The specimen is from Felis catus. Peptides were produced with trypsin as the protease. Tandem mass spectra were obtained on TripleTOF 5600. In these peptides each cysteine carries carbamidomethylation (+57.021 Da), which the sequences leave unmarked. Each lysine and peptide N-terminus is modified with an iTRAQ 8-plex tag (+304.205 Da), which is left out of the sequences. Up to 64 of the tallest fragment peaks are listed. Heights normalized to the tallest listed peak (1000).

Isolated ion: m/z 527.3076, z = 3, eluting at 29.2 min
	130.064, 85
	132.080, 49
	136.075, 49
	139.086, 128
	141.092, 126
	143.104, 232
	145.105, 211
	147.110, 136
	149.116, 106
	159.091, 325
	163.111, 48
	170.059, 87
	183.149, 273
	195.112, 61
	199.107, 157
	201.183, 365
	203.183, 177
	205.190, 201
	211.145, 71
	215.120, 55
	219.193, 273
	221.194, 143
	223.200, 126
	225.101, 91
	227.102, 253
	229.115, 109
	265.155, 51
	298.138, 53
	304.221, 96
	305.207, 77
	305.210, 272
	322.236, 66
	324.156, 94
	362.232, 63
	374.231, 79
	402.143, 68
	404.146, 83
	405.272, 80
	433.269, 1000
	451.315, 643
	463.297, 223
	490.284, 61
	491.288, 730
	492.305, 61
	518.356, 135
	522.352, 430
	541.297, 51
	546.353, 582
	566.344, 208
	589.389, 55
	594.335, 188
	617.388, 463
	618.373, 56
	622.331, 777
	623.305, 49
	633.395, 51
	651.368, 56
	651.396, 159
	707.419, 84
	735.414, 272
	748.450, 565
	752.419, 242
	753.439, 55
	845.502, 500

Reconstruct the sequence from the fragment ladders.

The neutral mass of the precursor (m/z 527.3076, 3+) is 1578.901 Da.

y ladder from the C-terminus, baseline water + proton = 19.018:
y1 451.315: +432.297 = K(+304.21)
y2 522.352: +71.037 = A
y3 651.396: +129.044 = E
y4 748.450: +97.054 = P
y5 845.502: +97.052 = P
Last y -> MH+ (whole peptide): 734.41 = unidentified residues

The b series goes from the N-terminus, and its starting value is a proton (1.007):
b1 491.288: +490.281 = W with the terminal +304.21
b2 622.331: +131.043 = M
b3 735.414: +113.083 = L/I

Peptide match WMIPPEAK; calc. mass 1578.905 Da. Telling L from I takes more than these masses.

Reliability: high
Fragment annotation:
b2	622.331
b1	491.288
y1	451.315
y4	748.450
y5	845.502
y2	522.352
imm(W)	159.091
intact tag	305.210
b3	735.414
a1	463.297
a2	594.335
y3	651.396
internal PPE	324.156
a3	707.419
internal PEA	298.138